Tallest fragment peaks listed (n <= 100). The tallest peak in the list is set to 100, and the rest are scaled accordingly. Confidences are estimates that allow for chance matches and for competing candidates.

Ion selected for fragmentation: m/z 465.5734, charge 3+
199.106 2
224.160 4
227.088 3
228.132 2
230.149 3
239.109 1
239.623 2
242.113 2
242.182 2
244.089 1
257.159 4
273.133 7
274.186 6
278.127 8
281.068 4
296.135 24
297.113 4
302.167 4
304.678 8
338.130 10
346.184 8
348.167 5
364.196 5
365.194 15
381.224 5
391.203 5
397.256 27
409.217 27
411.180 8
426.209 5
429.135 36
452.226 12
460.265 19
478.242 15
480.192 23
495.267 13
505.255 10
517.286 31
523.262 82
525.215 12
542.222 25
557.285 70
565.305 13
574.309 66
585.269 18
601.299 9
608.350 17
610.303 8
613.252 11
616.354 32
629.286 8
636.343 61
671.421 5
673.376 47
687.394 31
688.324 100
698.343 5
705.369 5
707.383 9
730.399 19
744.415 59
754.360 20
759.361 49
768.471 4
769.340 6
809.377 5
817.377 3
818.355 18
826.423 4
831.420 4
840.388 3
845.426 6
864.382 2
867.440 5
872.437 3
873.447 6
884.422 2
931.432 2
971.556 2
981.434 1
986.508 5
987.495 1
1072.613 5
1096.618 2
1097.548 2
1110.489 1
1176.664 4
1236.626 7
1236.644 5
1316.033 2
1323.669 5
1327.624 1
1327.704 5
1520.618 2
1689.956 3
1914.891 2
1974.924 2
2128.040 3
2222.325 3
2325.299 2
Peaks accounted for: 397.26 = y3 +HLK; 557.29 = y4 +C[+57.0215]; 688.32 = y5 +M; 759.36 = y6 +A; 872.44 = y7 +L; 1236.63 = y10 +HLN; 1323.67 = y11 +S; 296.14 = b3 +ASH; 409.22 = b4 +L; 523.26 = b5 +N; 636.34 = b6 +L; 707.38 = b7 +A; 610.30 = y10-NH3 2+; 278.13 = b3-H2O; 391.20 = b4-H2O; 505.26 = b5-H2O; 981.43 = b9-NH3; 381.22 = a4; 495.27 = a5; 608.35 = a6; 365.19 = internal HLN; 411.18 = internal C[+57.0215]HL; 429.14 = internal MC[+57.0215]H; 452.23 = internal SHLN; 542.22 = internal MC[+57.0215]HL
ID: ASHLNLAMC[+57.0215]HLK (confidence 99%)
Elemental formula: C59H99N19O16S2
Share of listed intensity explained: 49%
Bonds covered: 9 of 11
Organism: Mus musculus
Neutral mass: 1393.698 Da
Cleavage: one end was not made by the enzyme

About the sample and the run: The sample originates from Mus musculus. Sample conditions: treatment: proximity-dependent biotinylation of Lima1 interactors; extract: anti-biotin antibody enrichment of biotinylated peptides. Proteins were proteolysed with trypsin. Tandem mass spectra were obtained on timsTOF Pro. These are deconvoluted peaks, so an ion of higher charge, the precursor included, can appear at its 1+ m/z.